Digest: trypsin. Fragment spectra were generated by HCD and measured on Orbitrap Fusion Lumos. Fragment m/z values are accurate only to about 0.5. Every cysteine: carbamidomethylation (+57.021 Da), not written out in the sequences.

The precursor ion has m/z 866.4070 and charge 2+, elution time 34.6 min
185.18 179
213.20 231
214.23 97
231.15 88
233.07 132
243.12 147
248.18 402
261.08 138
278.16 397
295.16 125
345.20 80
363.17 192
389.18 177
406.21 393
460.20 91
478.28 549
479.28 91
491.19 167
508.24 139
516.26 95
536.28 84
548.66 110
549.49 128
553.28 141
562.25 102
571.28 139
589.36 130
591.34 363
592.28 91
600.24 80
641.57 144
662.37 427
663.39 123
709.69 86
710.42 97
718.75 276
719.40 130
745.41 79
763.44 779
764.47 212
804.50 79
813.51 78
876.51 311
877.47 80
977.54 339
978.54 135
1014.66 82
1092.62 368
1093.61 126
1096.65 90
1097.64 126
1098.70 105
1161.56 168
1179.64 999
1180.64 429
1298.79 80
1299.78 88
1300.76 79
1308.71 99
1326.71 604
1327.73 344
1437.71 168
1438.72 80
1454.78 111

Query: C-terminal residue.
K, that is, lysine.

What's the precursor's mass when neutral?
1730.799 Da, obtained as 2 × (m/z − 1.00728).

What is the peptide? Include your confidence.
YNQFSDTLTAIDDTK
Conf.: high, 99%
Other contenders: nothing close

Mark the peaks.
m/z 231.15: y2-17
m/z 248.18: y2
m/z 261.08: b2-17
m/z 278.16: b2
m/z 345.20: y3-18
m/z 363.17: y3
m/z 389.18: b3-17
m/z 406.21: b3
m/z 460.20: y4-18
m/z 478.28: y4
m/z 479.28: y4 iso1
m/z 536.28: b4-17
m/z 553.28: b4
m/z 591.34: y5
m/z 592.28: y5 iso1
m/z 662.37: y6
m/z 663.39: y6 iso1
m/z 745.41: y7-18
m/z 763.44: y7
m/z 764.47: y7 iso1
m/z 876.51: y8
m/z 877.47: y8 iso1
m/z 977.54: y9
m/z 978.54: y9 iso1
m/z 1092.62: y10
m/z 1093.61: y10 iso1
m/z 1161.56: y11-18
m/z 1179.64: y11
m/z 1180.64: y11 iso1
m/z 1308.71: y12-18
m/z 1326.71: y12
m/z 1327.73: y12 iso1
m/z 1437.71: y13-17
m/z 1438.72: y13-17 iso1
m/z 1454.78: y13